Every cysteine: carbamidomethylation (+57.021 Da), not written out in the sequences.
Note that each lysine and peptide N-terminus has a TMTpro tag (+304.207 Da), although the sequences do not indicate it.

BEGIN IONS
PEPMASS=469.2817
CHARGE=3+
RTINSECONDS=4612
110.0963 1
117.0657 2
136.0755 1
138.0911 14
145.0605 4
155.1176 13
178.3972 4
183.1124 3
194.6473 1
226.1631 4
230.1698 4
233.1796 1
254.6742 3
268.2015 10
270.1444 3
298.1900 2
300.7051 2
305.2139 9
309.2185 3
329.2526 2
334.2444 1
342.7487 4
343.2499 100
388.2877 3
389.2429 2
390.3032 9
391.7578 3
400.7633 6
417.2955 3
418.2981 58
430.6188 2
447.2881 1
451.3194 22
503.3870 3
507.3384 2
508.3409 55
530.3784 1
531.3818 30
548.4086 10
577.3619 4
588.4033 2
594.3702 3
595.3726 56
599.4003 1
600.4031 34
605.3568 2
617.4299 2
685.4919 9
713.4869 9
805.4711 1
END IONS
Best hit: LLS[+79.9663]ISGK, probability 0.70; or LLS[+79.9663]LSGK, probability 0.25
These differ only by I and L, which have the same mass.
Peak annotations under the best match: 117.0657 SG-CO internal, 145.0605 SG internal, 226.1631 y1²⁺, 254.6742 y2²⁺, 298.1900 y3²⁺, 305.2139 tag ion, 389.2429 y5-H3PO4²⁺, 390.3032 a1, 418.2981 b1, 451.3194 y1, 503.3870 a2, 508.3409 y2, 531.3818 b2, 577.3619 y3-H2O, 595.3726 y3, 600.4031 b3-H3PO4, 713.4869 b4-H3PO4

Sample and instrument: The sample comes from Homo sapiens. The study examines the dependency of acute leukemia cells on noncanonical PI3Kγ signaling, including PAK1 as a substrate, and the effects of the PI3Kγ inhibitor eganelisib. These runs are two injections of one TMTpro-18plex multiplexed phosphopeptide-enriched sample, so the conditions are mixed within each run. Experimental condition: extract: phosphopeptide enrichment (Fe-NTA). Cleaved with trypsin. Precursors were fragmented using HCD; instrument: Orbitrap Fusion Lumos.